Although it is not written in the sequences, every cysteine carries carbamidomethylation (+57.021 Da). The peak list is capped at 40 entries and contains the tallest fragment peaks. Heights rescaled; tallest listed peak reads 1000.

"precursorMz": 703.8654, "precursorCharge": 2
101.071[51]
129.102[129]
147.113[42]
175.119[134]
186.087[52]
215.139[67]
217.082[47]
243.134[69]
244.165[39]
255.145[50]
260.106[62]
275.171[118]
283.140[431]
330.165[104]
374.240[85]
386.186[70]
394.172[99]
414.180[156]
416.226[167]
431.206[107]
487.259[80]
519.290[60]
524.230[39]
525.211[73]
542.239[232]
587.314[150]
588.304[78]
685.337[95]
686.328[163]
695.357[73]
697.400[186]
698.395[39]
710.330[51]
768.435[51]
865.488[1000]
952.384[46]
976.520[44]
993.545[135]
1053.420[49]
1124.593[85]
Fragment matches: 175.119 (y1), 416.226 (y4), 487.259 (y5), 697.400 (y7), 768.435 (y8), 865.488 (y9), 993.545 (y10), 1124.593 (y11), 283.140 (b3), 414.180 (b4), 542.239 (b5), 710.330 (b7), 976.520 (y10-NH3), 524.230 (b5-H2O), 525.211 (b5-NH3), 255.145 (a3), 386.186 (a4), 695.357 (p-NH3 2+), 186.087 (internal-GQ), 260.106 (internal-QM), 101.071 (Imm-Q)
Call: PGQMQPAPIAPGSR
Conf.: confident, 99%
Elemental formula: C60H99N19O18S; Monoisotopic mass: 1405.7136 Da; Mass error: +1.9 ppm; Backbone bonds with an ion: 8 of 13; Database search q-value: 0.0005

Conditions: The specimen is from Psylliodes chrysocephalus. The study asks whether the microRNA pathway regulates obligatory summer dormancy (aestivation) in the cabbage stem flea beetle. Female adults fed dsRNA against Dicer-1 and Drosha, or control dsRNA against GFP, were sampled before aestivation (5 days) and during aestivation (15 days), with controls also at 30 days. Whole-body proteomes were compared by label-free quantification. The sample: material: whole body, adult females (pool of 4). The proteins were cleaved with trypsin. Instrument and fragmentation method: Q Exactive, HCD.